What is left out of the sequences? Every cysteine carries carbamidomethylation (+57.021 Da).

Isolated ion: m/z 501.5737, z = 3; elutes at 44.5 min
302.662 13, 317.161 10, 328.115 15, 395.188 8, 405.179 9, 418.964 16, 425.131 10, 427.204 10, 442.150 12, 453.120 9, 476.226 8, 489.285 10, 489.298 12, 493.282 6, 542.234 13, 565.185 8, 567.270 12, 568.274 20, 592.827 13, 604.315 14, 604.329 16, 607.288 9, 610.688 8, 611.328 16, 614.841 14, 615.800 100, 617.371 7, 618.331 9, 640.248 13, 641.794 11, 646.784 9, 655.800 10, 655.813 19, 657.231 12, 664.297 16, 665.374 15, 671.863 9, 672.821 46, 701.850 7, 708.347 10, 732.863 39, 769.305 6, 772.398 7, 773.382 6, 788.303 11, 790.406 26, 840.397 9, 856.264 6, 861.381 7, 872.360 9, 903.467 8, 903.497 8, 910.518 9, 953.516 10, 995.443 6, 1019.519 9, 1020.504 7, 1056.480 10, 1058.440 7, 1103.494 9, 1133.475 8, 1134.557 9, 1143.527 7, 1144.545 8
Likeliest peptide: SANPDDIWDRWK (confidence 99%)
Molecular formula: C67H95N19O21
Monoisotopic mass: 1501.6950 Da
Precursor mass error: +2.8 ppm
Intensity explained: 36%
Bond coverage: 8 of 11
Protein match: CR-type domain-containing protein (NEF87_000991, A0ABY6HMQ9)
Position in protein: 8-19
Organism: Candidatus Lokiarchaeum
Observed mass: 1501.699 Da
Assigned peaks:
y4²⁺ 302.66
int. PDD 328.12
y3 489.30
y8²⁺ 567.27
y4 604.32
y9-NH3²⁺ 607.29
y9²⁺ 615.80
y10-NH3²⁺ 664.30
y10²⁺ 672.82
y11²⁺ 708.35
y5-H2O 772.40
y5-NH3 773.38
y5 790.41
y6 903.50

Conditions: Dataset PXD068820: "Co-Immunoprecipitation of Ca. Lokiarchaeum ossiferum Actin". This sample is of Candidatus Lokiarchaeum ossiferum origin. Sample conditions: material: formaldehyde-crosslinked cell lysate; treatment: anti-Lokiactin antibody pull-down; extract: immunoprecipitation, on-bead digest. Digest: trypsin. Spectrometer: timsTOF HT.